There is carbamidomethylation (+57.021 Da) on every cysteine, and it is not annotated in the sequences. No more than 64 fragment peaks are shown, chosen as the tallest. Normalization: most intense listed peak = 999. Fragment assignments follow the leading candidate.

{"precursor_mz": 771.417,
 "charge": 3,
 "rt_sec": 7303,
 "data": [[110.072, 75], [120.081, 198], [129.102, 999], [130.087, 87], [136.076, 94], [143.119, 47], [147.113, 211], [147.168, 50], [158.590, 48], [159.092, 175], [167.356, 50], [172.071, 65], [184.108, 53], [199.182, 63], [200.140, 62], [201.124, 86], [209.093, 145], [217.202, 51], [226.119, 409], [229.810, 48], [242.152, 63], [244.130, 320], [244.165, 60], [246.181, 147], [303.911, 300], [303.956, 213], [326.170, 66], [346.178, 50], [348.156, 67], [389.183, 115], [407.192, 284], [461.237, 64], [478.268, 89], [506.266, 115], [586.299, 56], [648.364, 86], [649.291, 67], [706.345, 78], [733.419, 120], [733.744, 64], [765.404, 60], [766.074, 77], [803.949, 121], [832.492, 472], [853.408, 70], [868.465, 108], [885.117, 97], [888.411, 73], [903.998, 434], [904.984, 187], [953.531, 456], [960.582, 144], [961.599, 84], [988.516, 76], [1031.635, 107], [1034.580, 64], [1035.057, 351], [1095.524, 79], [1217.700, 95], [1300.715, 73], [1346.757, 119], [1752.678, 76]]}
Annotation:
y1+ +K 147.113
y2+ +V 246.181
y4++ +QL 244.165
y7+ +PFT 832.492
y8+ +K 960.582
y9+ +A 1031.635
y10+ +W 1217.700
y11+ +E 1346.757
y13++ +FL 803.949
y14++ +E 868.465
y15++ +A 903.998
y16++ +V 953.531
y17++ +Y 1035.057
b2+ +DK 244.130
b3+ +Y 407.192
b4+ +V 506.266
b6+ +AE 706.345
b7+ +F 853.408
b9+ +LE 1095.524
y1-H2O+ 129.102
y1-NH3+ 130.087
b2-H2O+ 226.119
b3-H2O+ 389.183
a4+ 478.268
precursor-H2O+++ 765.404
internal AK 200.140
internal PFT 346.178
internal AEF 348.156
internal AEFL 461.237
imm. F 120.081
imm. Y 136.076
imm. W 159.092
Likeliest peptide: DKYVAEFLEWAKPFTQLVK
Est. probability: 0.99
PTMs: none | Calculated mass: 2311.2253 Da | Backbone bonds with an ion: 14 of 18 | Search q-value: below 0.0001 | Protein: Serine/threonine-protein kinase MRCK beta (Cdc42bpb, Q7TT50) | Location: 49-67 | Protein's organism: Mus musculus | Measured neutral mass: 2311.229 Da

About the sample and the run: Taxon: Mus musculus. Experimental condition: genotype: wild type; health: healthy. The digesting enzyme was trypsin. The instrument was Q Exactive HF-X, and the fragmentation method was HCD.